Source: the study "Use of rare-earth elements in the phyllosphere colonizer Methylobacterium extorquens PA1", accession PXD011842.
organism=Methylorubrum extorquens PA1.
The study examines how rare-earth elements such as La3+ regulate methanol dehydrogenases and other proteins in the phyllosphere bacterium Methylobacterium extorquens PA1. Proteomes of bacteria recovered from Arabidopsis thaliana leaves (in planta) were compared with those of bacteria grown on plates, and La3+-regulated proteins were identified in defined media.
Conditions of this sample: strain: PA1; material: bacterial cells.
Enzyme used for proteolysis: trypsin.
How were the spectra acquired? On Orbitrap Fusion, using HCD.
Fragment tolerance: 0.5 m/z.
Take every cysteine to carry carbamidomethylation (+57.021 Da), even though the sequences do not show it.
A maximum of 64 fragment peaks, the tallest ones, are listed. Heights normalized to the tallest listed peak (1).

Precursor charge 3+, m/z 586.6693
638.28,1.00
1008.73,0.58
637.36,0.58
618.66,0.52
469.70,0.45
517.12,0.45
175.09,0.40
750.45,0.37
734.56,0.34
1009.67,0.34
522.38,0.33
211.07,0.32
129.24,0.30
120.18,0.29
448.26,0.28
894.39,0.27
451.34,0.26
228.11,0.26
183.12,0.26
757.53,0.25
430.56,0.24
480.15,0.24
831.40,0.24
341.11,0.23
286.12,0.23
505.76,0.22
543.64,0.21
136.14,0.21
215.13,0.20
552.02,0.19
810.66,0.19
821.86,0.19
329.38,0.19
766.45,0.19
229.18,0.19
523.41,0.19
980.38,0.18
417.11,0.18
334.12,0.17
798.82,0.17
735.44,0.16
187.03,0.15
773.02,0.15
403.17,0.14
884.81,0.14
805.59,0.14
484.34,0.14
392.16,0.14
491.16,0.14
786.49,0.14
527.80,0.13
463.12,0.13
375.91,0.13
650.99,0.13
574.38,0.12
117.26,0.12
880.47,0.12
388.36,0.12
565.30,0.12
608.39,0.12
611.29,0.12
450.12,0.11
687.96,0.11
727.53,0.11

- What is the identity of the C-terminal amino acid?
  Arginine [R].

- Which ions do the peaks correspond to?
  - y1 +R, 175.09
- y3 +YL, 451.34
- y4 +A, 522.38
- y5 +D, 637.36
- y6 +I, 750.45
- y6(2+), 375.91
- y12(2+), 638.28
- b2 +LT, 215.13
- b4 +LR, 484.34
- b9(2+), 469.70
- b10 +A, 1008.73
- b12(2+) +ID, 618.66
- immonium Y, 136.14
- b10+i, 1009.67

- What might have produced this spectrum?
  LTLRPLDAGAIDAYLR, 99%

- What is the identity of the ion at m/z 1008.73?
  At m/z 1008.73: b10, corresponding to the first 10 residues (LTLRPLDAGA), charge 1+.

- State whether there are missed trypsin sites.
  No missed sites.

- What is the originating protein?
  Nucleoside triphosphate pyrophosphatase (maf, A0AAX3WJJ6), residues 136 to 151 (not unique: other genes encoding it, 1).